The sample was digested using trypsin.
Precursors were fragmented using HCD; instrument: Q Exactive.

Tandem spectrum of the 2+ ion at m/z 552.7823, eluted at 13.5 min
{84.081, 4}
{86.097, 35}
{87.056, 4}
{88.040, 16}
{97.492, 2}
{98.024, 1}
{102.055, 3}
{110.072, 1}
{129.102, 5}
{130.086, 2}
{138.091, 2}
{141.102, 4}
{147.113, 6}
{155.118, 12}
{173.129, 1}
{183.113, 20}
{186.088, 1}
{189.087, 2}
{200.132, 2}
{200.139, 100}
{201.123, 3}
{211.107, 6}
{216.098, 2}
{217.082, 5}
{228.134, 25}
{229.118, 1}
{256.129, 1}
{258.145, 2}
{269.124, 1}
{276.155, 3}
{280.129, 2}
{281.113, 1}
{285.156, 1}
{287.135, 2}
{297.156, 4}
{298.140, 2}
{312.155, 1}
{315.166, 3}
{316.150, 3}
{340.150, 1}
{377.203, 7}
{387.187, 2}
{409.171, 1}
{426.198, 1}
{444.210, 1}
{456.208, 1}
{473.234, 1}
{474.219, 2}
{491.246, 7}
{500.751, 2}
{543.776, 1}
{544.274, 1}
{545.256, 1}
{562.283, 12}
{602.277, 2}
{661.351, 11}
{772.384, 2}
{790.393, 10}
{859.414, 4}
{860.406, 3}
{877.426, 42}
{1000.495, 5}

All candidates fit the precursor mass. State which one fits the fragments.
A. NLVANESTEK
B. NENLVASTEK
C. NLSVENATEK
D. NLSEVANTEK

D

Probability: 0.99
Marked peaks: y1+ (147.113), y2+ (276.155), y3+ (377.203), y4+ (491.246), y5+ (562.283), y6+ (661.351), y7+ (790.393), y8+ (877.426), b2+ (228.134), b3+ (315.166), b4+ (444.210), y1-H2O+ (129.102), y1-NH3+ (130.086), y2-H2O+ (258.145), y4-H2O+ (473.234), y4-NH3+ (474.219), y5-NH3+ (545.256), y7-H2O+ (772.384), y7-NH3++ (387.187), y8-H2O+ (859.414), y8-NH3+ (860.406), b2-NH3+ (211.107), b3-H2O+ (297.156), b3-NH3+ (298.140), b4-H2O+ (426.198), a1+ (87.056), a2+ (200.139), prec-H2O++ (543.776), internal LS-CO (173.129), internal LS-H2O (183.113), internal AN (186.088), internal SE-CO (189.087), internal LS (201.123), internal NT (216.098), internal SE (217.082), internal EV (229.118), internal ANT-H2O (269.124), internal VAN (285.156), internal ANT (287.135), internal SEV (316.150), K-NH3 immonium (84.081), L/I immonium (86.097), E immonium (102.055), prec-H2O++ isotope (544.274)